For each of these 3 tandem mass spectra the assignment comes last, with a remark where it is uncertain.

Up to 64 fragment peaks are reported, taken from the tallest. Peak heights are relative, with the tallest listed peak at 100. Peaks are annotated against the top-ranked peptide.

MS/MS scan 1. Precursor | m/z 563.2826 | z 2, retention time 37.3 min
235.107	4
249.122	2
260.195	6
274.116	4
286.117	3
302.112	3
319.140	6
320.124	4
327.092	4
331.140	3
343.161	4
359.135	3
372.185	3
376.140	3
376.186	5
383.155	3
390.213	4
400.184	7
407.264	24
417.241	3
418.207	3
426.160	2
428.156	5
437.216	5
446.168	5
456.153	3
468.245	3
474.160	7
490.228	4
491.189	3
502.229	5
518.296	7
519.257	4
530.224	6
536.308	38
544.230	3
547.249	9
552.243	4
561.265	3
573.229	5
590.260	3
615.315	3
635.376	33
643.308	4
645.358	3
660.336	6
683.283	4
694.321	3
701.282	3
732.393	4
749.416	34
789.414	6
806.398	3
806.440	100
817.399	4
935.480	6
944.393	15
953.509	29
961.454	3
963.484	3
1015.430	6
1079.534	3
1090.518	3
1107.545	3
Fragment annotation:
806.440	y7
536.308	y4
749.416	y6
635.376	y5
953.509	y8
407.264	y3
518.296	y4-H2O
474.160	b5-NH3
400.184	int. GNVE
260.195	y2
319.140	int. FGN
789.414	y7-NH3
376.186	int. VEF
573.229	b6-NH3
732.393	y6-NH3
320.124	b3
490.228	int. NVEF
343.161	int. NVE
491.189	b5
359.135	b4-H2O
418.207	int. FGNV
302.112	b3-H2O
701.282	b7-H2O
590.260	b6
Possible peptides: {"GDFGNVEFLK": "99%"}
Error: +0.4 ppm
Matched intensity: 68%

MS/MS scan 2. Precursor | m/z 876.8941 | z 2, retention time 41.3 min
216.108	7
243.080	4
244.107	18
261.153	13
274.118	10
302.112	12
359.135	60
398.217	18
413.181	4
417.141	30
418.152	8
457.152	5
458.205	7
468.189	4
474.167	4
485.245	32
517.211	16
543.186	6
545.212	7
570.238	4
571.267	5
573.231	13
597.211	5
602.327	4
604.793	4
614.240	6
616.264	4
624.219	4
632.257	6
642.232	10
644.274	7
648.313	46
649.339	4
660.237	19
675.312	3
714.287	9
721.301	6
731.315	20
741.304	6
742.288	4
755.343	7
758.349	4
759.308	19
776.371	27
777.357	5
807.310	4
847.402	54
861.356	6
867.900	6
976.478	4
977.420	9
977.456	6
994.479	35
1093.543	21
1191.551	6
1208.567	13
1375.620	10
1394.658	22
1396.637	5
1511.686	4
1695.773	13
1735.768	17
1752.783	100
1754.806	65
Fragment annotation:
1752.783	precursor
359.135	b3
847.402	y7
648.313	y5
994.479	y8
485.245	y4
417.141	int. DWD
776.371	y6
1394.658	y11
1093.543	y9
731.315	a6
660.237	b5
759.308	b6
398.217	y3
244.107	b2
261.153	y2
1695.773	y13
1208.567	y10
302.112	int. WD
274.118	int. WD-CO
642.232	b5-H2O
977.420	b8
545.212	b4
755.343	y12++
867.900	precursor-H2O++
1191.551	y10-NH3
741.304	b6-H2O
977.456	y8-NH3
758.349	y6-H2O
604.793	y10++
976.478	y8-H2O
Possible peptides: {"GWDWDVFAQYSHNK": "99%"}
Error: +2.5 ppm
Matched intensity: 71%

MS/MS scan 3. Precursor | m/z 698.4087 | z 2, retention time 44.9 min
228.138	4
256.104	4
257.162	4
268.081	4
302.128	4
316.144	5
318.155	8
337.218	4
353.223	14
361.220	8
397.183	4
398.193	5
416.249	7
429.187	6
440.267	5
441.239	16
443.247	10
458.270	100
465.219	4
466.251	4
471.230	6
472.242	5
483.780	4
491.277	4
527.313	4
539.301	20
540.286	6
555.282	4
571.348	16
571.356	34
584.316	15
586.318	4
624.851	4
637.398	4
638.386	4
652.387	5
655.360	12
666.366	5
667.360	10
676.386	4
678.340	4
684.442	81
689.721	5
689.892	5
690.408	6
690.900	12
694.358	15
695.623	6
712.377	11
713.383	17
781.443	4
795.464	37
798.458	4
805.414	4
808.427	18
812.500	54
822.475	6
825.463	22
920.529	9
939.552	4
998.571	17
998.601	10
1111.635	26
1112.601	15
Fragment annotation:
458.270	y4
684.442	y6
812.500	y7
795.464	y7-NH3
571.356	y5
825.463	b7
808.427	b7-NH3
998.571	y8
441.239	y4-NH3
1112.601	y9
584.316	b5
694.358	b6-H2O
712.377	b6
920.529	b8-H2O
361.220	y3
429.187	int. NWQ
689.892	precursor-NH3++
440.267	y4-H2O
257.162	y2-NH3
491.277	y8-NH3++
Possible peptides: {"LGLNWQIIPSVR": "50%", "IGLNWQIIPSVR": "50%"}

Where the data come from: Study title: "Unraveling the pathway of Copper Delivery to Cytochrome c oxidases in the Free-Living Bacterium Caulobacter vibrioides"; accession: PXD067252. The sample originates from Caulobacter vibrioides NA1000. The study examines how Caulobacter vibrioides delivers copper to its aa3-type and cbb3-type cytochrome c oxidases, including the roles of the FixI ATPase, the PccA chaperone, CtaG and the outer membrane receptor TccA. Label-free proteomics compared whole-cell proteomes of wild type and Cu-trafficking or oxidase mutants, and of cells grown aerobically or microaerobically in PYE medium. Protease: trypsin. Data acquired on timsTOF Pro.